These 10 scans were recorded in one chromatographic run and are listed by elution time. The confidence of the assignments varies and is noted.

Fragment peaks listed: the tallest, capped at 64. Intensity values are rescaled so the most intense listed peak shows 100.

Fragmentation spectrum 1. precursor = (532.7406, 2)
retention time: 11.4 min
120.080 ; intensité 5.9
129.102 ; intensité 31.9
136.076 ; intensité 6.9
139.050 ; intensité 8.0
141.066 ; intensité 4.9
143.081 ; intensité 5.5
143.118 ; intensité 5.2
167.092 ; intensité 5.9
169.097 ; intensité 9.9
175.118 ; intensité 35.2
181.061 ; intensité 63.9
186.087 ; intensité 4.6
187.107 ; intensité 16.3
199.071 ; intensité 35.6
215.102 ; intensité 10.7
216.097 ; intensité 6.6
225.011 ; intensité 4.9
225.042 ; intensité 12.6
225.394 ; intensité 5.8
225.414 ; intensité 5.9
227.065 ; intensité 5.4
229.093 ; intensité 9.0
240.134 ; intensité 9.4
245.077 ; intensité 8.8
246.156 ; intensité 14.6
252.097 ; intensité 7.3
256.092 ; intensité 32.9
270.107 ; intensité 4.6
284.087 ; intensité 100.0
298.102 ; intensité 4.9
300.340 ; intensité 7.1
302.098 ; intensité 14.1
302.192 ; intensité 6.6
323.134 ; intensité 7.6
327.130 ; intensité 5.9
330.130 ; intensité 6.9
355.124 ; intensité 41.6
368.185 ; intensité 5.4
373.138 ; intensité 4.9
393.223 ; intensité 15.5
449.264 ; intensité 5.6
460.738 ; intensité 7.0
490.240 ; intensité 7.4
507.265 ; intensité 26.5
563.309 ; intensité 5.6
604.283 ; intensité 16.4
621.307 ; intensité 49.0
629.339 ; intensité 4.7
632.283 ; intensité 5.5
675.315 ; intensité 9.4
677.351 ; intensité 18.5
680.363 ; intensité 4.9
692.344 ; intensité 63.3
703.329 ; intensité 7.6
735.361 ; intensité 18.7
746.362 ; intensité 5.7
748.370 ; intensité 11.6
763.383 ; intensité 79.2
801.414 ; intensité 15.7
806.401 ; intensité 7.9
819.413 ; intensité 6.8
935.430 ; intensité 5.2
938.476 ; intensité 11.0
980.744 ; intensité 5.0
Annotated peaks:
175.118,y1
246.156,y2
393.223,y3
507.265,y4
621.307,y5
692.344,y6
763.383,y7
935.430,y8
302.098,b2
373.138,b3
490.240,y4-NH3
604.283,y5-NH3
675.315,y6-NH3
746.362,y7-NH3
284.087,b2-H2O
355.124,b3-H2O
143.081,internal-AA
186.087,internal-AN
229.093,internal-NN
120.080,imm. F
Best candidate: ED[Carbamidomethyl]AANNFAR (prob. 0.60); or [Carbamidomethyl]-EDAANNFAR (prob. 0.05); or E[Carbamidomethyl]DAANNFAR (prob. 0.05)

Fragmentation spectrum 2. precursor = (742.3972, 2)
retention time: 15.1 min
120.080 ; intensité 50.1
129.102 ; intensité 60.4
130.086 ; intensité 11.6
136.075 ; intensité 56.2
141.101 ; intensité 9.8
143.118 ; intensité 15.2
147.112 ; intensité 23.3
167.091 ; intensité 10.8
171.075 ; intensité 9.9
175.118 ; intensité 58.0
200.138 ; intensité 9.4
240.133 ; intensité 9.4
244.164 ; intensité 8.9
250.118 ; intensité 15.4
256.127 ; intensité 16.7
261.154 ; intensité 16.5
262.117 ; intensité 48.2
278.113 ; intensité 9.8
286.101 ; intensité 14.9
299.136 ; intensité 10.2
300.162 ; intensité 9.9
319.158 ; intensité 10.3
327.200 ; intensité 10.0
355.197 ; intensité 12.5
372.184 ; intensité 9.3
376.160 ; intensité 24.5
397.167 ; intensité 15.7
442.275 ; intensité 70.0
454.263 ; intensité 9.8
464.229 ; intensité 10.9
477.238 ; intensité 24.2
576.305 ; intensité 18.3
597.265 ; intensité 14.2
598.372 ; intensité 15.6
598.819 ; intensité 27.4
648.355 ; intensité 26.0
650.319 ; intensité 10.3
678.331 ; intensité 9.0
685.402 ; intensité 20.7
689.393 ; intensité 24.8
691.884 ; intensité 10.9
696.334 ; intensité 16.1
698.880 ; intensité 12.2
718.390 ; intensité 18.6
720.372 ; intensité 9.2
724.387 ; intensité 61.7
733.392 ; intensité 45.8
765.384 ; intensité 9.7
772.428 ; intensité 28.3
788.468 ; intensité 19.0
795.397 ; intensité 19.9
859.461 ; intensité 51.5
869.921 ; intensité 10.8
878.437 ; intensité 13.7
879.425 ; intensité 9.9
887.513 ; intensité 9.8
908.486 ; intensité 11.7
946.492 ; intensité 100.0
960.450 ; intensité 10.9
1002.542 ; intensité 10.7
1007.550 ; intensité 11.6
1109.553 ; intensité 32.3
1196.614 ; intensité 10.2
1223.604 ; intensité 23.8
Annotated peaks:
175.118,y1
477.238,y5
576.305,y6
689.393,y7
788.468,y8
1002.542,y10
598.819,y11^2+
648.355,y12^2+
698.880,y13^2+
597.265,b5
696.334,b6
795.397,b7
908.486,b8
1007.550,b9
171.075,b2-H2O
464.229,b4-H2O
678.331,b6-H2O
733.392,prec-H2O^2+
327.200,internal-LVGG
Best candidate: STVH[Carbamidomethyl]DVVLVGGSTR (prob. 0.75)

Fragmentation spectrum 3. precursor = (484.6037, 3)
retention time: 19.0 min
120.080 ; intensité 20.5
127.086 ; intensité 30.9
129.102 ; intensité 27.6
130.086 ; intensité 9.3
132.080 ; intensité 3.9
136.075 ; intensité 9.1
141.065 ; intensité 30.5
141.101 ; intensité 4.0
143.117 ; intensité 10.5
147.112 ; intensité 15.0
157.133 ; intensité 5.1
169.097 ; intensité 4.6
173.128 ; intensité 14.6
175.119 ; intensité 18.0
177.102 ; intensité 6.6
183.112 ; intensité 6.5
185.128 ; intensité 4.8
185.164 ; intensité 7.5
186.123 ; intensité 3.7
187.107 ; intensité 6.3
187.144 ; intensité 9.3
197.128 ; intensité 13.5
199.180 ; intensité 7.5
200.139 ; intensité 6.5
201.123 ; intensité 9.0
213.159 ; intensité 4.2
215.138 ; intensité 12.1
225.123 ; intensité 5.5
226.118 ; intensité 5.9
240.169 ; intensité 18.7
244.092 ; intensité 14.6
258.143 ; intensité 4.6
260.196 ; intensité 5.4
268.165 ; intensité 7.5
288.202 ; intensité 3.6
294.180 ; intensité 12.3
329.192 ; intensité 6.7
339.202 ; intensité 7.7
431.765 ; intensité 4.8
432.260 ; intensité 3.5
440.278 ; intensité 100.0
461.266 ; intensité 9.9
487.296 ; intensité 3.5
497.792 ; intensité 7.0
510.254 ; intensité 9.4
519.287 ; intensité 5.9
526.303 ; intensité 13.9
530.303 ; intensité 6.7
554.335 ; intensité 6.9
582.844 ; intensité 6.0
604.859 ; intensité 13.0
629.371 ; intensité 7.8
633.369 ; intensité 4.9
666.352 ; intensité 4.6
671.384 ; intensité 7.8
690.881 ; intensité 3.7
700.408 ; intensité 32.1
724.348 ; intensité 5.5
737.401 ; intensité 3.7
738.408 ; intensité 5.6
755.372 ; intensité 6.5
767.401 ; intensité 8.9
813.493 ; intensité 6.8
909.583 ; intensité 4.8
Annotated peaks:
175.119,y1
329.192,y3
440.278,y8^2+
497.792,y9^2+
554.335,y10^2+
604.859,y11^2+
690.881,y12^2+
244.092,b2
431.765,y8-NH3^2+
Best candidate: AD[Carbamidomethyl]TLDPALLRPGR (prob. 0.65); or [Carbamidomethyl]-ADTLDPALLRPGR (prob. 0.10)

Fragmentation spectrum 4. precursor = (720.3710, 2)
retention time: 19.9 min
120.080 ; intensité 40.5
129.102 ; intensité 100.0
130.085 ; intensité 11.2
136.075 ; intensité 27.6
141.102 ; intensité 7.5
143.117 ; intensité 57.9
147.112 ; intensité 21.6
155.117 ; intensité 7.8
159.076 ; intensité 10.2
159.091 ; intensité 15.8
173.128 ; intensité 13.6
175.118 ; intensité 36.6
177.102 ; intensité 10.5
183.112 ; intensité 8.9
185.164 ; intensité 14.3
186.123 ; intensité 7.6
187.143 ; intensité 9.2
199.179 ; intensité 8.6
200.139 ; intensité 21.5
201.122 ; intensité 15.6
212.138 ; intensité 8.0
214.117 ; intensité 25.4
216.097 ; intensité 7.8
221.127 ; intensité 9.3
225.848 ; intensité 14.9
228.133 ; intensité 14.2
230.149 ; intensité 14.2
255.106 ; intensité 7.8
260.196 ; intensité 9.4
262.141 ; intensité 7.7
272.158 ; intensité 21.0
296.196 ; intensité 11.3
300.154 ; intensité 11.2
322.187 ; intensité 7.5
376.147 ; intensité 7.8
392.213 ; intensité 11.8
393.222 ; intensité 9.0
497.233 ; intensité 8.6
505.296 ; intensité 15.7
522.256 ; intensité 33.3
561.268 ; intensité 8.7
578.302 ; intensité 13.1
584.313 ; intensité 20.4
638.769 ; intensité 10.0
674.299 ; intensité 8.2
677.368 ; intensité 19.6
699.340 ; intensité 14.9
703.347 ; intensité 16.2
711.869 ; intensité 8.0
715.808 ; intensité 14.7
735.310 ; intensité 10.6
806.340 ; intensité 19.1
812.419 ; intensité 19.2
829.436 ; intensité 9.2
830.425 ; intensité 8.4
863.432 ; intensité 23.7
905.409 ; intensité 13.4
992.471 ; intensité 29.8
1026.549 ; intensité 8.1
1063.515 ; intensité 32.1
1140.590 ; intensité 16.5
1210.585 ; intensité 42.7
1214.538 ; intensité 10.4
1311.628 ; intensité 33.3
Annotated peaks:
175.118,y1
322.187,y2
393.222,y3
578.302,y5
677.368,y6
863.432,y7
992.471,y8
1063.515,y9
1210.585,y10
1311.628,y11
230.149,b2
212.138,b2-H2O
120.080,imm. F
Best candidate: KTFAEE[Carbamidomethyl]VNAAFR (prob. 0.75)

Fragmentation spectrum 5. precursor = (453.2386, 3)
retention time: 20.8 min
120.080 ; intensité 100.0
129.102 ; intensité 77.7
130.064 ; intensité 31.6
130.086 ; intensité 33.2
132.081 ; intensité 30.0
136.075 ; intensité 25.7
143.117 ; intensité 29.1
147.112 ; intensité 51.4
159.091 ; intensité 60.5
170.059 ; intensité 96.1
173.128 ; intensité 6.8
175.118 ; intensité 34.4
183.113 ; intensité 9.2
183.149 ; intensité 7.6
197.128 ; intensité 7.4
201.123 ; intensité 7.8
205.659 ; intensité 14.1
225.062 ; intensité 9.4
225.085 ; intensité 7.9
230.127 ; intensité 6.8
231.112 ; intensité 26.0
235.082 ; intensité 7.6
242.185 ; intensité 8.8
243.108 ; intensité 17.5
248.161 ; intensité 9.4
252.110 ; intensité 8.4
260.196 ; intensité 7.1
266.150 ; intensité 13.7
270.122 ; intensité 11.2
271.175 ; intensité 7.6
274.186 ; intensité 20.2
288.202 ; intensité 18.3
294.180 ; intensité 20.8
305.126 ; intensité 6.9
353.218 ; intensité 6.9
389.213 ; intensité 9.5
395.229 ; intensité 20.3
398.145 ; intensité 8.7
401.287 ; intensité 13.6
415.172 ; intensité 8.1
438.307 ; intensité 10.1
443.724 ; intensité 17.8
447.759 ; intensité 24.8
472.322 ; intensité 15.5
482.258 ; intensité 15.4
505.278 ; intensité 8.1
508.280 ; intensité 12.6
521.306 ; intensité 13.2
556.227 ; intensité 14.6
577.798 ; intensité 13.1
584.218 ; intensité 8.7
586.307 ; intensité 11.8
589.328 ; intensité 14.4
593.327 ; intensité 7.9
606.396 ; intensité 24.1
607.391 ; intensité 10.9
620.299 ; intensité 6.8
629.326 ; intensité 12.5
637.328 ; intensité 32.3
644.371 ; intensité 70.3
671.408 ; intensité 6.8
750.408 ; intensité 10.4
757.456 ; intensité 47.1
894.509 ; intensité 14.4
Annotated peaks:
175.118,y1
288.202,y2
401.287,y3
472.322,y4
644.371,y5
757.456,y6
894.509,y7
447.759,y7^2+
586.307,y9^2+
271.175,y2-NH3
577.798,y9-NH3^2+
584.218,b4-NH3
415.172,internal-YNH
136.075,imm. Y
159.091,imm. W
Best candidate: WYNHID[Carbamidomethyl]ALLR (prob. 0.75)

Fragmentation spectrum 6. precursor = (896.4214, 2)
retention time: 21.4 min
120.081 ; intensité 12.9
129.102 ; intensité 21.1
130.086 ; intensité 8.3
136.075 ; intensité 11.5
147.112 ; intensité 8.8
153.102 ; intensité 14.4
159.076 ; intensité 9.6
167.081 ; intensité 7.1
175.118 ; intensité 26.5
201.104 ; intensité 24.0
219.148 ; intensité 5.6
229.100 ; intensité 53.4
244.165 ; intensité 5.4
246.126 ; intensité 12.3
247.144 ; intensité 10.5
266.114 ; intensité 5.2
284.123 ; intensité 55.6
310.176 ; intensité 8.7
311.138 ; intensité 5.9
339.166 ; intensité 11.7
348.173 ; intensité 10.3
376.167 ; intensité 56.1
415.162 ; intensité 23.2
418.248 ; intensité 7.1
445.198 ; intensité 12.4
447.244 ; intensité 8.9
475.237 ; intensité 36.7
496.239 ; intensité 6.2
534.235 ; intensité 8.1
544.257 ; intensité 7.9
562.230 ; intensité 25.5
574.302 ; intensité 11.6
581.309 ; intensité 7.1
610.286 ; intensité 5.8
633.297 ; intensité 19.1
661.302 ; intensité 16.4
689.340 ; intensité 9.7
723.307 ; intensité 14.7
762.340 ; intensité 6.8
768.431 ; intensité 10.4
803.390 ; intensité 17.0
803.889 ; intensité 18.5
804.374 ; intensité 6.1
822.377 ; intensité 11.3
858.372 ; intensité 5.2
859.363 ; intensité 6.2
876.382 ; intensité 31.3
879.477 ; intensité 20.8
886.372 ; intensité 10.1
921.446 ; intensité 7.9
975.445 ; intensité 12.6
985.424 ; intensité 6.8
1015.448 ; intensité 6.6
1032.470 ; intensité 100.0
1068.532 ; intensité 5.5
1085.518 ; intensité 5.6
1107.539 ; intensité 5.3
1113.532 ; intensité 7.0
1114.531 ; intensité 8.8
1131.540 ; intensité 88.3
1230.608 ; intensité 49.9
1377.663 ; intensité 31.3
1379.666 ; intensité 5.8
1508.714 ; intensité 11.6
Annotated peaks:
147.112,y1
310.176,y2
496.239,y3
633.297,y4
762.340,y5
876.382,y6
975.445,y7
1032.470,y8
1131.540,y9
1230.608,y10
689.340,y11^2+
1508.714,y12
803.390,y13^2+
284.123,b3
415.162,b4
562.230,b5
661.302,b6
129.102,y1-H2O
130.086,y1-NH3
858.372,y6-H2O
859.363,y6-NH3
1015.448,y8-NH3
1113.532,y9-H2O
266.114,b3-H2O
159.076,a2
534.235,a5
201.104,internal-PM-CO
219.148,internal-FV-CO
229.100,internal-PM
247.144,internal-FV
376.167,internal-PMF
475.237,internal-PMFV
574.302,internal-PMFVV
120.081,imm. F
136.075,imm. Y
803.889,y13^2+ isotope
1114.531,y9-H2O isotope
Best candidate: DAPMFVVGVNEHE[Carbamidomethyl]YK (prob. 0.65); or DAPMFVVGVNEH[Carbamidomethyl]EYK (prob. 0.05)

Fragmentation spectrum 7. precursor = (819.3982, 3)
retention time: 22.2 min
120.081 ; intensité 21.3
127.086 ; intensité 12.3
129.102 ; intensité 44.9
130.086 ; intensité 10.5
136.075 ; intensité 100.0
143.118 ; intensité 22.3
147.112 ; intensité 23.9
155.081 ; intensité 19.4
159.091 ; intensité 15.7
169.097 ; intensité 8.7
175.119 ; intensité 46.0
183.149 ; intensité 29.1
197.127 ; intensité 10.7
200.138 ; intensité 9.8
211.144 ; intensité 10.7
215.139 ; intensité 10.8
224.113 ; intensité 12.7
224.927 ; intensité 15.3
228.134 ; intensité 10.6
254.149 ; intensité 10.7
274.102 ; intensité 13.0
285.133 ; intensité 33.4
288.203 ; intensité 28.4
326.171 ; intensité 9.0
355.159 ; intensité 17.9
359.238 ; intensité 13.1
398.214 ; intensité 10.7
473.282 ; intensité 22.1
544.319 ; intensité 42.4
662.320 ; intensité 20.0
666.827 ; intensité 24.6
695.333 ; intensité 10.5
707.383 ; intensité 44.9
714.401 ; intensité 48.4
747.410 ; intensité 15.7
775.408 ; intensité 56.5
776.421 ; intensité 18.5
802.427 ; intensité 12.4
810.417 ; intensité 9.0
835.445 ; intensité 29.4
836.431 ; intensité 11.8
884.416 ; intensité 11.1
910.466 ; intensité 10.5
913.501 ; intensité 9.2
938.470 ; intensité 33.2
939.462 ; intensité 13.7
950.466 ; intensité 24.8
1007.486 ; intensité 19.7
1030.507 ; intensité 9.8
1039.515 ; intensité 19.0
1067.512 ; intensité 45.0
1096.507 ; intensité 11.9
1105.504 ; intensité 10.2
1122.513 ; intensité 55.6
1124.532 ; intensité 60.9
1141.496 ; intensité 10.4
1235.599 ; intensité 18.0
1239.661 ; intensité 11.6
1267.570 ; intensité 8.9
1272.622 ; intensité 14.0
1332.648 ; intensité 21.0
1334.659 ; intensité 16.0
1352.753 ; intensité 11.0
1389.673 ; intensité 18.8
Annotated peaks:
175.119,y1
288.203,y2
359.238,y3
473.282,y4
544.319,y5
707.383,y6
835.445,y7
950.466,y8
1122.513,y9
1235.599,y10
1332.648,y11
666.827,y11^2+
1389.673,y12
695.333,y12^2+
662.320,b5
775.408,b6
938.470,b7
1067.512,b8
1124.532,b9
1334.659,b11
747.410,a6
1039.515,a8
127.086,internal-GP-CO
155.081,internal-GP
183.149,internal-PL-CO
200.138,internal-NL-CO
211.144,internal-PL
228.134,internal-NL
136.075,imm. Y
Best candidate: YRVENLYEGPLD[Carbamidomethyl]DQYANAIR (prob. 0.40); or YRVENLYEGPLDD[Carbamidomethyl]QYANAIR (prob. 0.35)

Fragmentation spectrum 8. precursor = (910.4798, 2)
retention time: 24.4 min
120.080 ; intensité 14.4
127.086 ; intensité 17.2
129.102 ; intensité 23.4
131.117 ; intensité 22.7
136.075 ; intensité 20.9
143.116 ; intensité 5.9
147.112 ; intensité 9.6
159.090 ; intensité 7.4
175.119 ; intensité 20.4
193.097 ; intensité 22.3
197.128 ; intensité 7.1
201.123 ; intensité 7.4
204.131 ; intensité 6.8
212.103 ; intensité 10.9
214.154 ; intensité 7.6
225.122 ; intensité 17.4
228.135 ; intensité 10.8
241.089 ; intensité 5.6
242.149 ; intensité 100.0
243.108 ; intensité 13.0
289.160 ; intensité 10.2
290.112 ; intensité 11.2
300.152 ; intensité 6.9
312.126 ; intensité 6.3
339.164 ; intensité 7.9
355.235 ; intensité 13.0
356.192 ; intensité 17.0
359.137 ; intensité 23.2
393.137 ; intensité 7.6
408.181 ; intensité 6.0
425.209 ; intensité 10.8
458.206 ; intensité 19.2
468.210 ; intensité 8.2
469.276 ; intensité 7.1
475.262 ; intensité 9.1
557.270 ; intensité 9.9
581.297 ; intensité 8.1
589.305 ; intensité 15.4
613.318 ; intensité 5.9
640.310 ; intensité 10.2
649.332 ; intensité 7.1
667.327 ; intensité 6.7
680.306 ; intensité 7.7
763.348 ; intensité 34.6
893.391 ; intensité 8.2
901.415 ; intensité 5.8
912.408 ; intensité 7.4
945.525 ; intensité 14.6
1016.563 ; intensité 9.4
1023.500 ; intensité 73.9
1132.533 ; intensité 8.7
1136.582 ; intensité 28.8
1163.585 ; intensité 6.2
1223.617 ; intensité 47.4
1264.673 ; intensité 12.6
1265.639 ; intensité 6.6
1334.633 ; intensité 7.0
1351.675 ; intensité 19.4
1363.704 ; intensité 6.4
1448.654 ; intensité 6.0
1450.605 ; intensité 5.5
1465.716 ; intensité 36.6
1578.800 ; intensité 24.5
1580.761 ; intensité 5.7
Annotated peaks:
175.119,y1
289.160,y2
475.262,y4
589.305,y5
763.348,y6
1023.500,y8
1136.582,y9
1223.617,y10
1351.675,y11
1465.716,y12
1578.800,y13
242.149,b2
355.235,b3
469.276,b4
893.391,y7-NH3
225.122,b2-NH3
214.154,a2
201.123,internal-SI
228.135,internal-IN
243.108,internal-NQ
356.192,internal-QIN
120.080,imm. F
Best candidate: LQINQSIIFC[Propionamide]NSVNR (prob. 0.90)
Theoretical neutral mass: 1818.9411 Da; Bond coverage: 11 of 14

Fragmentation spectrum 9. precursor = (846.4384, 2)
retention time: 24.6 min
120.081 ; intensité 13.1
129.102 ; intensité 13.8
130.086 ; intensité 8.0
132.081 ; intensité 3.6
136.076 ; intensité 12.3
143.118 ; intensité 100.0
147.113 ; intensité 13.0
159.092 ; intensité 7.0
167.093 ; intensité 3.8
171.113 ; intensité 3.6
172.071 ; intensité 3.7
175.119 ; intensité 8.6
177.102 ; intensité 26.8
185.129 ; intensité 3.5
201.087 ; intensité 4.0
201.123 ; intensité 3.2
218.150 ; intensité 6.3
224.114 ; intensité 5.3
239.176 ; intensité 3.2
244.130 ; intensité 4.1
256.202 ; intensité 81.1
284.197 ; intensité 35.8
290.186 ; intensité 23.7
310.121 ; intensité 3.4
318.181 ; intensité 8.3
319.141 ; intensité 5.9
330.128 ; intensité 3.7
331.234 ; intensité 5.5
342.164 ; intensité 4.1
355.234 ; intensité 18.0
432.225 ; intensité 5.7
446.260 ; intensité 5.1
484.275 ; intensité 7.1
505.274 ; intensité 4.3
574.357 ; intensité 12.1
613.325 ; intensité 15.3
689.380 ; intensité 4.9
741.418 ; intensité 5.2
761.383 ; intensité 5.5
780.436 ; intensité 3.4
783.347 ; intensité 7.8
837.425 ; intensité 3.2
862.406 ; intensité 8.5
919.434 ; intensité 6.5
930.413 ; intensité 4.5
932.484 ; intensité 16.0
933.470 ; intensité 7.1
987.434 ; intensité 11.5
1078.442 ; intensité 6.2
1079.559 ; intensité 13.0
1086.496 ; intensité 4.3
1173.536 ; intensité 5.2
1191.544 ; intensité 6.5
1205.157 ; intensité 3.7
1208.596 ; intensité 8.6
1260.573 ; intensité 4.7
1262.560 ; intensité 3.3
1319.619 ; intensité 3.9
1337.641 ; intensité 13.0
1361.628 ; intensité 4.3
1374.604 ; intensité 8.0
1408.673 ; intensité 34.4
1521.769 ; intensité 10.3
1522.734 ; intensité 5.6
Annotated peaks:
147.113,y1
218.150,y2
331.234,y3
446.260,y4
574.357,y5
689.380,y6
932.484,y8
1079.559,y9
1208.596,y10
1337.641,y11
1408.673,y12
1521.769,y13
761.383,y13^2+
171.113,b1
284.197,b2
355.234,b3
484.275,b4
613.325,b5
1361.628,b11
129.102,y1-H2O
130.086,y1-NH3
201.123,y2-NH3
1319.619,y11-H2O
143.118,a1
256.202,a2
837.425,prec-H2O^2+
185.129,internal-LA
201.087,internal-AE
244.130,internal-DK
330.128,internal-AEE
120.081,imm. F
159.092,imm. W
Best candidate: [Carbamidomethyl]-ILAEEFGWDKDLAK (prob. 0.90)
Theoretical neutral mass: 1690.8566 Da; Bond coverage: 12 of 13

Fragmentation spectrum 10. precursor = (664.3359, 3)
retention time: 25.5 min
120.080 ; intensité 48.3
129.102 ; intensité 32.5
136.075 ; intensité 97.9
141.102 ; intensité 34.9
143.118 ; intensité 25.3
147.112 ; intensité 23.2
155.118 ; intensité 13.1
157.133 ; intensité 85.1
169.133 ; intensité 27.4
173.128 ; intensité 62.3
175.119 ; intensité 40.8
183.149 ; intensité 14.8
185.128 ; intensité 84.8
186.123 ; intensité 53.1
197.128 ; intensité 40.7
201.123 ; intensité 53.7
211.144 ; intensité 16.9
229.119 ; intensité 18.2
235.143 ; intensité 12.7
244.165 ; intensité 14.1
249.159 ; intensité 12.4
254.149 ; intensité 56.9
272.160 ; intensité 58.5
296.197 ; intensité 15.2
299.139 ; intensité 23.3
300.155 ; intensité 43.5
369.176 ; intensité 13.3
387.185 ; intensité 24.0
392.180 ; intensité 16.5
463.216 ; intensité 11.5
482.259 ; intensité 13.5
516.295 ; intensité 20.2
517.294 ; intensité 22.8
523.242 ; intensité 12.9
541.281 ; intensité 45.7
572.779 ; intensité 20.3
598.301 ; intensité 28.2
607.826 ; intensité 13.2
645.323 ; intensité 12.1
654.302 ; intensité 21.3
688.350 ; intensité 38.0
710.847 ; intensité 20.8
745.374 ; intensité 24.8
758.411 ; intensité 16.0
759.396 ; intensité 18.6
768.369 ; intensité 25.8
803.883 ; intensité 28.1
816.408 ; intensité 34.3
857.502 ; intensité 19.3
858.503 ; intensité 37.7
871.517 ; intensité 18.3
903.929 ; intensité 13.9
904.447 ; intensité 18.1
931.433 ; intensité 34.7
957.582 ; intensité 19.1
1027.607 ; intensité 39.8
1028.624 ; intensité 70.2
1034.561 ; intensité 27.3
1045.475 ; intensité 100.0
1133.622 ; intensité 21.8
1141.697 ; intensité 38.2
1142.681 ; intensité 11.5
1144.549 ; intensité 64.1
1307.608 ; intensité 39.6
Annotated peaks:
175.119,y1
541.281,y4
598.301,y5
745.374,y6
816.408,y7
931.433,y8
1045.475,y9
523.242,y9^2+
1144.549,y10
572.779,y10^2+
1307.608,y11
654.302,y11^2+
710.847,y12^2+
768.369,y13^2+
803.883,y14^2+
903.929,y16^2+
185.128,b2
272.160,b3
254.149,b3-H2O
157.133,a2
244.165,a3
173.128,internal-SL-CO
201.123,internal-SL
229.119,internal-DL
300.155,internal-LAD
387.185,internal-SLAD
392.180,internal-DLY
463.216,internal-ADLY
120.080,imm. F
136.075,imm. Y
Best candidate: LASLADLYVNDAFGTAH[Carbamidomethyl]R (prob. 0.60); or LASLADLYVND[Carbamidomethyl]AFGTAHR (prob. 0.10)

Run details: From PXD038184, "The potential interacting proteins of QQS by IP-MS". The biological source of the sample is Arabidopsis thaliana. The study looks for proteins that interact with QQS during Arabidopsis pollen development. Anther proteins from wild type and from plants overexpressing tagged QQS (35S:QQS-Flag or 35S:QQS-GFP) at flower stages 12-15 were immunoprecipitated with anti-Flag or GFP-Trap beads and analysed by mass spectrometry. Experimental condition: material: anthers; time: flower stage 12-15; extract: immunoprecipitate. The digest was prepared with trypsin. The peptide ions were fragmented by HCD; the mass spectrometer was LTQ.